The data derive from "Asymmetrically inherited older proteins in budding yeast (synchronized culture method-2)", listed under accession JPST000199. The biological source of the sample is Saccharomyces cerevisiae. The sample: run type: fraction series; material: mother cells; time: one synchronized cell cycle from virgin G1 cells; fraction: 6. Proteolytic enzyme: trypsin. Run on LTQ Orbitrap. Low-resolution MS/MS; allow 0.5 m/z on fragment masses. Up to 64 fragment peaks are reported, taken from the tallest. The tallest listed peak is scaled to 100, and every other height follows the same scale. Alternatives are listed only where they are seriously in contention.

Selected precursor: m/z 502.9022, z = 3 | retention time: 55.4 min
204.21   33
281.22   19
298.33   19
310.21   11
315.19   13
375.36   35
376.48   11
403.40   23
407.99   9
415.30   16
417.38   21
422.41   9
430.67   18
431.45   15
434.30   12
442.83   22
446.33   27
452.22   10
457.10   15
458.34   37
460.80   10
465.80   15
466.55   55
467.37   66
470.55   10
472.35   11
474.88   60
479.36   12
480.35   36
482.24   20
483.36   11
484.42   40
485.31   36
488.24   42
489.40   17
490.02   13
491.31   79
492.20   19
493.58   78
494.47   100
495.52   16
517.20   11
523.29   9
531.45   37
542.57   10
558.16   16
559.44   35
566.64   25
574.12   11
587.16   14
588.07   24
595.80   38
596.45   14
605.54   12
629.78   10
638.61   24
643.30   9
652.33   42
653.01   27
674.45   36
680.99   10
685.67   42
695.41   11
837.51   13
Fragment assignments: y2 at 204.21, y4 at 446.33, y5 at 559.44, y6 at 674.45, y7 at 837.51, y10 2+ at 605.54, y11 2+ at 685.67, b2 at 298.33, b6 2+ at 417.38, b7 2+ at 474.88, b8 2+ at 531.45, b9 2+ at 588.07, b11 2+ at 680.99, y3-H2O at 315.19, b4-H2O at 523.29, b10 2+ or b5-H2O at 652.33
Call: HC(cam)KDEYDILEGK
Confidence: 0.99
Alternatives: -
Precursor error: +1.8 ppm
Matched intensity: 27%
Bonds covered: 9 of 11
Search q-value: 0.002
Protein match: Cu(2+) suppressing and bleomycin sensitive protein 1 (CUB1, Q08977)
Location: 197-208
Precursor neutral mass: 1505.685 Da
Residues whose order the peaks leave open: K3-E5